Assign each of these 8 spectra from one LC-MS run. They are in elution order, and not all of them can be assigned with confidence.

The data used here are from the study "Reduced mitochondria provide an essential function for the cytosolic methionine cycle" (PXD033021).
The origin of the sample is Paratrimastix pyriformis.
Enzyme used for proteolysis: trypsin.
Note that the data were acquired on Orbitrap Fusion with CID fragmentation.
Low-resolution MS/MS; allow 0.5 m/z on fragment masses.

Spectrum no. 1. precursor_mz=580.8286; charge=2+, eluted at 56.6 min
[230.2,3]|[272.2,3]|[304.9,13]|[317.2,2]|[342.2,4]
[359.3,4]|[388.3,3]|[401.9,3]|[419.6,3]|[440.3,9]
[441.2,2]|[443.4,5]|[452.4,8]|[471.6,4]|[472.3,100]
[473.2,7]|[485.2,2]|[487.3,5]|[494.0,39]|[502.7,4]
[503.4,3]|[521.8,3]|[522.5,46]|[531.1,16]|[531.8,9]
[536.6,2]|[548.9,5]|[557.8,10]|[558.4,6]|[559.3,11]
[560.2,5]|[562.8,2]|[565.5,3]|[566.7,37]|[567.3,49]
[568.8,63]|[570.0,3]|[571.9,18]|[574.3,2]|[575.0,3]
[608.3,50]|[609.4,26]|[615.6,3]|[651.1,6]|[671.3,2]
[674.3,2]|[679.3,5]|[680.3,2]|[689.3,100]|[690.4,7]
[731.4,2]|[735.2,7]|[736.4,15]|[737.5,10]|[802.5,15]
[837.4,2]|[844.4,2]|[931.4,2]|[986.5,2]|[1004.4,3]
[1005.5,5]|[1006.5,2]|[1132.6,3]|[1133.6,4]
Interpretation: [+229.1629]-SAVSDLPSR (probable)
PTMs: a TMT 6/10/11-plex tag on the N-terminus | Error: +2.3 ppm | Measured neutral mass: 1159.643 Da
Annotation:
m/z 317.2: b1+
m/z 342.2: y3-NH3+
m/z 359.3: y3+
m/z 388.3: b2+
m/z 472.3: y4+
m/z 473.2: y4+ isotope
m/z 487.3: b3+
m/z 571.9: p-H2O++
m/z 574.3: b4+
m/z 671.3: b5-H2O+
m/z 674.3: y6+
m/z 689.3: b5+
m/z 690.4: b5+ isotope
m/z 802.5: b6+
m/z 844.4: y8+
m/z 986.5: b8+

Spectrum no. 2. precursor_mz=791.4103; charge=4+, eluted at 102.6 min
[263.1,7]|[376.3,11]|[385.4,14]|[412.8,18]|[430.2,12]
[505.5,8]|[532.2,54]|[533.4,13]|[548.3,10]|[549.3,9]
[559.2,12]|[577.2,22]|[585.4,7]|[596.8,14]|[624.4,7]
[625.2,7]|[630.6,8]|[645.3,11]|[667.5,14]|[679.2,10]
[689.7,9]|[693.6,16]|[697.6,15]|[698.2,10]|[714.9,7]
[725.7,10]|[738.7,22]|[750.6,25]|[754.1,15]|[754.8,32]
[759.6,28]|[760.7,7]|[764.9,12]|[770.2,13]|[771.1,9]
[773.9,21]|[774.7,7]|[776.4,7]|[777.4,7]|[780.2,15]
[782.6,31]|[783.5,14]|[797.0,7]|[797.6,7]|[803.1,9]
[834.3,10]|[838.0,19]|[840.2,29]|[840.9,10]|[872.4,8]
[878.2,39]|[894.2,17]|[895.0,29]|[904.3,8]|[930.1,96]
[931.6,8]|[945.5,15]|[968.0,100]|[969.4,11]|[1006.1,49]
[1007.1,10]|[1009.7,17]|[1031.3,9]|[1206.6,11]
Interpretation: [+229.1629]-GPGAAASTPRPPSVQALTENQEEIRLDE (probable)
PTMs: a TMT 6/10/11-plex tag on the N-terminus | Error: -1.1 ppm | From protein: Pre-mRNA-splicing factor SYF1 (PAPYR_5977, A0ABQ8ULS6) | Measured neutral mass: 3161.612 Da
Annotation:
m/z 263.1: y2+
m/z 376.3: y3+
m/z 532.2: y4+
m/z 533.4: y4+ isotope
m/z 548.3: b10++
m/z 596.8: b11++
m/z 645.3: y5+
m/z 738.7: b14++
m/z 838.0: b16++
m/z 894.2: y15++
m/z 930.1: b25+++
m/z 945.5: b18++
m/z 968.0: b26+++
m/z 1006.1: b27+++
m/z 1009.7: b19++
m/z 1031.3: y8+

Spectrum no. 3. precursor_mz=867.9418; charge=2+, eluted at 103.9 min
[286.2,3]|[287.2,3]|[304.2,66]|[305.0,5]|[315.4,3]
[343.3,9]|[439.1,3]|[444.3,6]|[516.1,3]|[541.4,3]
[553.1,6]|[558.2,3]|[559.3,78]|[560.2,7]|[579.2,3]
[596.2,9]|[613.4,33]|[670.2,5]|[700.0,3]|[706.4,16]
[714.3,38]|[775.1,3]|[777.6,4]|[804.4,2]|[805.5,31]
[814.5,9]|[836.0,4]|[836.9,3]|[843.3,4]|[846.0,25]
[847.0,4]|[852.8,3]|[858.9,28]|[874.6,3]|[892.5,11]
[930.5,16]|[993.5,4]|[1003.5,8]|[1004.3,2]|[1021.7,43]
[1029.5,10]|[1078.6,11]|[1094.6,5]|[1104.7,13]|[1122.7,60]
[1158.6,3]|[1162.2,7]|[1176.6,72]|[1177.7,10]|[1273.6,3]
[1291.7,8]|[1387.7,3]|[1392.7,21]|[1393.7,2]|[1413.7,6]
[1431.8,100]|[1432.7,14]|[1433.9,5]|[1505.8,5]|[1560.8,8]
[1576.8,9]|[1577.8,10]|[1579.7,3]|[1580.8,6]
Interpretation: unassigned
Measured neutral mass: 1733.869 Da

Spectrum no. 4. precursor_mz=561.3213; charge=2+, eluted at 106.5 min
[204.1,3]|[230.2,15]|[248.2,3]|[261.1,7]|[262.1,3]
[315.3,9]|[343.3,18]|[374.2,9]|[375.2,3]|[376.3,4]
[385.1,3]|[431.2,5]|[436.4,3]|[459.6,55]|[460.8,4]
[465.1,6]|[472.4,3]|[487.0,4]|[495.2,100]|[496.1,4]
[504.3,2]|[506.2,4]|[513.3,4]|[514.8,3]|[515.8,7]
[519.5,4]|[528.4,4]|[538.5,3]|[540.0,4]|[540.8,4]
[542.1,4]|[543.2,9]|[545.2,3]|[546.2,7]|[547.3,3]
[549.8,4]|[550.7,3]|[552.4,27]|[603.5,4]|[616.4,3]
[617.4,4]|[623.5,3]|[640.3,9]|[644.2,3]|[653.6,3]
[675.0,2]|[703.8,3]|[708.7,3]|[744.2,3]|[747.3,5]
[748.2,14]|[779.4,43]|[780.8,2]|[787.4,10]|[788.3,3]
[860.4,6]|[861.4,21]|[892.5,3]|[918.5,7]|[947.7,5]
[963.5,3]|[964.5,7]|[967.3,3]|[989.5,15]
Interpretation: no peptide assigned
Measured neutral mass: 1120.628 Da

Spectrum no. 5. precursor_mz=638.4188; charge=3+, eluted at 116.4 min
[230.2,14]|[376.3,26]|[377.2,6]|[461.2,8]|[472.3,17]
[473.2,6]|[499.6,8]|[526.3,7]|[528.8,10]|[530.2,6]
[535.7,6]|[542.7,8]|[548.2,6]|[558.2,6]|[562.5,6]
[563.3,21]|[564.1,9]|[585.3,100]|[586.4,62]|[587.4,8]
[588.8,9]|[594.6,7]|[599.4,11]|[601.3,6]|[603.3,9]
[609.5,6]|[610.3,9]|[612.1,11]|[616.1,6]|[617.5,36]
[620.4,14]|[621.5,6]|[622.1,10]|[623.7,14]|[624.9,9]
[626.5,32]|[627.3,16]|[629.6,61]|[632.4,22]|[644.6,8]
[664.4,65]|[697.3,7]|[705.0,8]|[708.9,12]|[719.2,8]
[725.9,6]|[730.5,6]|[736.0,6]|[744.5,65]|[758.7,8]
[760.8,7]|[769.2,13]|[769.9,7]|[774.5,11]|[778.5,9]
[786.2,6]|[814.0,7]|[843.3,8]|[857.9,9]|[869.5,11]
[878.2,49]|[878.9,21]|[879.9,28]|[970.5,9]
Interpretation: [+229.1629]-GTGLADLLK[+229.1629]PIK[+229.1629] (uncertain); [+229.1629]-GTGLADILK[+229.1629]PIK[+229.1629] (outside chance)
Measured neutral mass: 1912.235 Da
Annotation (top candidate):
m/z 376.3: y1+
m/z 377.2: y1+ isotope
m/z 472.3: y2-NH3+ or y4++
m/z 558.2: b4+
m/z 585.3: y6++
m/z 629.6: b5+
m/z 664.4: b9++
m/z 744.5: b6+
m/z 814.0: y11++
m/z 970.5: b8+

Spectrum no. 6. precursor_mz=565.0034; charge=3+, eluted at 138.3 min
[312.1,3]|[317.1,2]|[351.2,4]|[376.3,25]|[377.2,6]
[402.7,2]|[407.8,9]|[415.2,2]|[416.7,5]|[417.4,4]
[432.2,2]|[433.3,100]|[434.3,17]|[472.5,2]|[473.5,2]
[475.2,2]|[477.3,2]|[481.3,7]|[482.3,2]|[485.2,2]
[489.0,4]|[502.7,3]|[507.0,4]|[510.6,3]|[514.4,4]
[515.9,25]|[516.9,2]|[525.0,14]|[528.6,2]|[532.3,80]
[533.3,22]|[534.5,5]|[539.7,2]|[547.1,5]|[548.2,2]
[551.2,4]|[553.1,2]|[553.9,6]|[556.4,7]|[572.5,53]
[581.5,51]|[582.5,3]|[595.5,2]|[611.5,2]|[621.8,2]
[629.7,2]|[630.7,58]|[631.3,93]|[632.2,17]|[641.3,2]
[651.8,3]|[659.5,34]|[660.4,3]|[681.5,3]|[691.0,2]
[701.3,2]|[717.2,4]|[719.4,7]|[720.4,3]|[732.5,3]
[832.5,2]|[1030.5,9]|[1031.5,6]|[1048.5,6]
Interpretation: [+229.1629]-SPFASLESIVGK[+229.1629] (secure)
PTMs: a TMT 6/10/11-plex tag on the N-terminus and a TMT 6/10/11-plex tag on K12 | Error: +1.2 ppm | Measured neutral mass: 1691.988 Da
Annotation:
m/z 317.1: b1+
m/z 376.3: y1+
m/z 377.2: y1+ isotope
m/z 407.8: b6-H2O++
m/z 415.2: y2-H2O+
m/z 416.7: b6++
m/z 433.3: y2+
m/z 434.3: y2+ isotope
m/z 481.3: b7++
m/z 515.9: b8-H2O++
m/z 525.0: b8++
m/z 532.3: y3+
m/z 572.5: b9-H2O++
m/z 581.5: b9++
m/z 631.3: b10++
m/z 659.5: b11++
m/z 701.3: b5-H2O+
m/z 719.4: b5+
m/z 720.4: b5+ isotope
m/z 732.5: y5+
m/z 832.5: b6+
m/z 1030.5: b8-H2O+
m/z 1031.5: b8-H2O+ isotope
m/z 1048.5: b8+

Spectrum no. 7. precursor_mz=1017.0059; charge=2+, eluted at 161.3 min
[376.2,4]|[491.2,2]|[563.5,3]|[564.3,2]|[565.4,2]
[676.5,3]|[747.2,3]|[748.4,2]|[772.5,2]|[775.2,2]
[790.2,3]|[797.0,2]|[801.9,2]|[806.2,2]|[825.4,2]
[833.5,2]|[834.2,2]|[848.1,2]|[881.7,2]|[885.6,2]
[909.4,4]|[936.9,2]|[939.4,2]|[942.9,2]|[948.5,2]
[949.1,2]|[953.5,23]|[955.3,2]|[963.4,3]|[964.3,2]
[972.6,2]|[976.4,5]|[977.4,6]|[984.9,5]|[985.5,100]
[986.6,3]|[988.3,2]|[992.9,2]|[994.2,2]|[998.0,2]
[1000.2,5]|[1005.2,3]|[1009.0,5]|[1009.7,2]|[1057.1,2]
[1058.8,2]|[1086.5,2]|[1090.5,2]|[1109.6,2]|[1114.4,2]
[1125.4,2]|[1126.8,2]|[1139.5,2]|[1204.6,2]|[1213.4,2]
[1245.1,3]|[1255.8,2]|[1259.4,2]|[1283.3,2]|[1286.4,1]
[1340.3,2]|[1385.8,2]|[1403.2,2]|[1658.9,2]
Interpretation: not identified
Measured neutral mass: 2031.997 Da

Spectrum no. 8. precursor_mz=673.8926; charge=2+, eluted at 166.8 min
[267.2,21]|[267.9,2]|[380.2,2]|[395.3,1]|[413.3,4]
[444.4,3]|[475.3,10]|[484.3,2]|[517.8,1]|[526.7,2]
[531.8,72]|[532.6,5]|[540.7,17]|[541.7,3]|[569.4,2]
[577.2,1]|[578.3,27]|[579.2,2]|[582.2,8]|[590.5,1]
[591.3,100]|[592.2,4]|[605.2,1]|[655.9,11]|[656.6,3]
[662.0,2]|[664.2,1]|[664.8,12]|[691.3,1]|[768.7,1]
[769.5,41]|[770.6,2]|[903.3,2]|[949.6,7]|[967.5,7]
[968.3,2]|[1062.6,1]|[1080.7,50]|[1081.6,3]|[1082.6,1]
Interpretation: no reliable match
Measured neutral mass: 1345.771 Da